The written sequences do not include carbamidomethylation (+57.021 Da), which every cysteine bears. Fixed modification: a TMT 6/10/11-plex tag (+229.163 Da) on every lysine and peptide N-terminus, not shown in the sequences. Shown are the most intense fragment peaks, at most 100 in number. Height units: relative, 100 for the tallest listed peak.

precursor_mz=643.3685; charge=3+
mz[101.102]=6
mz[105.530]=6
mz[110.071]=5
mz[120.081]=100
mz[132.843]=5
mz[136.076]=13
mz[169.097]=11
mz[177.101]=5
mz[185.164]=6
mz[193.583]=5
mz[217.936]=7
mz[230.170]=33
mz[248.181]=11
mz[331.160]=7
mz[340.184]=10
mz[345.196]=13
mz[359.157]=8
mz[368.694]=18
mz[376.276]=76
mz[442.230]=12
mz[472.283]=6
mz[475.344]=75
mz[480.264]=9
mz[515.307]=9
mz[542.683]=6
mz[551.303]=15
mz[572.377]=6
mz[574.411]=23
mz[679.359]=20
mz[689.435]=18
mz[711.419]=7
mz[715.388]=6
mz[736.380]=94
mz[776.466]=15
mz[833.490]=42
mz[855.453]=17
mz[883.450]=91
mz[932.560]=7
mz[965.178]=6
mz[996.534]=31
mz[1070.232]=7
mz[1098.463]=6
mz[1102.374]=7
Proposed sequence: SYAQGFLVGSDVVK, probability 0.99
Mods: only the fixed ones
Explained intensity: 78%
Bonds covered: 12 of 13
Protein match: Glypican-1 (GPC1, P50593)
Protein positions: 219-232
Species: Gallus gallus
Measured neutral mass: 1927.084 Da
Assignments: 120.08 immonium F | 736.38 b5 | 883.45 b6 | 376.28 y1 | 475.34 y2 | 833.49 y6 | 230.17 tag ion | 996.53 b7 | 574.41 y3 | 679.36 b4 | 689.44 y4 | 855.45 a6 | 776.47 y5 | 551.30 b3 | 136.08 immonium Y | 480.26 b2 | 359.16 int. VGSD | 932.56 y7

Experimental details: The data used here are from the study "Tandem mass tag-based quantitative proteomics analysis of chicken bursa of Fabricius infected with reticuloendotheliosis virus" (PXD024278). The biological source of the sample is Gallus gallus. Sample details: strain: specific-pathogen-free chicken; material: bursa of Fabricius; fraction: 8. Enzyme: trypsin. Peptides were fragmented with HCD and the spectra were recorded on Q Exactive Plus.